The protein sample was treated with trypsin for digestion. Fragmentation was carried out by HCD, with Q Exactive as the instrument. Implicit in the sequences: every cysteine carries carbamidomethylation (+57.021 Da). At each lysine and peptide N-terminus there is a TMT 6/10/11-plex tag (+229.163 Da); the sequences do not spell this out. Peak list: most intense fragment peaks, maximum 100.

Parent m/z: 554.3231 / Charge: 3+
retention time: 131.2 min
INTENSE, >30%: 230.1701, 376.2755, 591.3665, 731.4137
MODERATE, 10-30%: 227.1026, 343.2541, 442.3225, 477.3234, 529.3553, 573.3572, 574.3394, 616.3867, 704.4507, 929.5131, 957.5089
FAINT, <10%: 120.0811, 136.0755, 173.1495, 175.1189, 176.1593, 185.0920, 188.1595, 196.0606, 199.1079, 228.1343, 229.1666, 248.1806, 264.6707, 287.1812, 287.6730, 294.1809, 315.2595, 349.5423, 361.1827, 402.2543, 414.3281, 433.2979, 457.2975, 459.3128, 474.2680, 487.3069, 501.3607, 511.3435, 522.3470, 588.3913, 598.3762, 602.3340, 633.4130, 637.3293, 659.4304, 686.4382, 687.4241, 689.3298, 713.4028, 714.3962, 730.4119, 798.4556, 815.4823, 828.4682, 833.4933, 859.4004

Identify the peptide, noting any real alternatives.
LVSSDPEINTK 99%

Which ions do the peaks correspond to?
int. PE-CO at 199.1079 | int. PE at 227.1026 | int. IN at 228.1343 | cleaved tag at 230.1701 | y(3)-H2O^2+ at 287.1812 | y(3)-NH3^2+ at 287.6730 | a(1) at 315.2595 | b(1) at 343.2541 | y(1) at 376.2755 | a(2) at 414.3281 | b(2) at 442.3225 | y(2)-H2O at 459.3128 | y(2) at 477.3234 | a(3) at 501.3607 | b(3)-H2O at 511.3435 | b(3) at 529.3553 | y(3)-H2O at 573.3572 | y(3)-NH3 at 574.3394 | a(4) at 588.3913 | y(3) at 591.3665 | b(4)-H2O at 598.3762 | b(4) at 616.3867 | y(4)-H2O at 686.4382 | y(4)-NH3 at 687.4241 | y(4) at 704.4507 | b(5)-H2O at 713.4028 | b(5) at 731.4137 | y(5)-H2O at 815.4823 | b(6) at 828.4682 | y(5) at 833.4933 | a(7) at 929.5131 | b(7) at 957.5089

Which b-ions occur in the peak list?
b1, b2, b3, b4, b5, b6 and b7.

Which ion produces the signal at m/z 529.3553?
The ion b(3) gives the peak at m/z 529.3553; it corresponds to the first 3 residues (LVS), charge 1+.